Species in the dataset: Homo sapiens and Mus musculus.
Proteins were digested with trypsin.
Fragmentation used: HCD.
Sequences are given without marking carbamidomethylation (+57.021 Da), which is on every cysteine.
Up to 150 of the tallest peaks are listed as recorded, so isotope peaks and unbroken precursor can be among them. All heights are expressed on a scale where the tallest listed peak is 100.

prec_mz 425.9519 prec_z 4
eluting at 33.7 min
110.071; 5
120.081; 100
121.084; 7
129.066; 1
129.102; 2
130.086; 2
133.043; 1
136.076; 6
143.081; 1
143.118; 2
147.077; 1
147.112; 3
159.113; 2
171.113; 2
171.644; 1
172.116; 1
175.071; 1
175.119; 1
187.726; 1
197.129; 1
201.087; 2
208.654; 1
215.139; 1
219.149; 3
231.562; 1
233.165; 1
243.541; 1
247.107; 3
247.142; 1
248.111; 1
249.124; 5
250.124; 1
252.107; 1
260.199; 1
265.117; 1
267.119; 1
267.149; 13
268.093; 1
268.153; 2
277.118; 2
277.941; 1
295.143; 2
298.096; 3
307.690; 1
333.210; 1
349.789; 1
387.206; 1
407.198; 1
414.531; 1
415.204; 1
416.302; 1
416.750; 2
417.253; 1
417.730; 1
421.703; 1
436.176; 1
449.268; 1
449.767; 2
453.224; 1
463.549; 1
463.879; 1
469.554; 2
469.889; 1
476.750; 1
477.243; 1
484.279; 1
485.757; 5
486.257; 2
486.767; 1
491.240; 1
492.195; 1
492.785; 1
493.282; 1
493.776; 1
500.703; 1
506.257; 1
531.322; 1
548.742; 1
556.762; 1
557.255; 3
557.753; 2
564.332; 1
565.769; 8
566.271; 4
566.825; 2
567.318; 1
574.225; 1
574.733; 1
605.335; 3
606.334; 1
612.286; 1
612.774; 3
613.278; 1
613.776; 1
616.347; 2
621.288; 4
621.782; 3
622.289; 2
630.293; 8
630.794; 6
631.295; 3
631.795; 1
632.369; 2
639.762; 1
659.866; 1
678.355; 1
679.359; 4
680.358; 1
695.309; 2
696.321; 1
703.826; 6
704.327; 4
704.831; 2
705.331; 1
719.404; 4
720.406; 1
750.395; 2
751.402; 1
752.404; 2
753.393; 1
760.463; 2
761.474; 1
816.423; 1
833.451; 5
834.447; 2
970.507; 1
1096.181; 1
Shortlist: {"FFFECHNSTDRIK": "99%"}
Modifications: only the fixed ones
Monoisotopic mass: 1699.7777 Da
Mass error: +0.5 ppm
Explained intensity: 71%
Bond coverage: 11 of 12
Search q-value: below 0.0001
Protein match: Protein unc-13 homolog C (Unc13c, Q8K0T7)
Location: 1267-1279
Precursor neutral mass: 1699.778 Da
Fragment ions: 110.07 immonium H; 120.08 immonium F; 121.08 immonium F M+1; 129.10 y1-H2O; 130.09 y1-NH3; 133.04 immonium C(cam); 147.11 y1; 208.65 y3^2; 249.12 int FE-CO; 252.11 int HN; 260.20 y2; 267.15 a2; 268.15 a2 M+1; 277.12 int FE; 295.14 b2; 298.10 int CH; 416.30 y3; 469.55 y11^3; 469.89 y11^3 M+1; 476.75 y8-H2O^2; 477.24 y8-NH3^2; 485.76 y8^2; 486.26 y8^2 M+1; 531.32 y4; 556.76 y9-H2O^2; 557.26 y9-NH3^2; 557.75 y9-NH3^2 M+1; 565.77 y9^2; 566.27 y9^2 M+1; 621.29 y10-H2O^2; 630.29 y10^2; 630.79 y10^2 M+1; 631.30 y10^2 M+2; 631.80 y10^2 M+3; 632.37 y5; 695.31 y11-NH3^2; 703.83 y11^2; 704.33 y11^2 M+1; 704.83 y11^2 M+2; 705.33 y11^2 M+3; 719.40 y6; 720.41 y6 M+1; 816.42 y7-NH3; 833.45 y7; 834.45 y7 M+1; 970.51 y8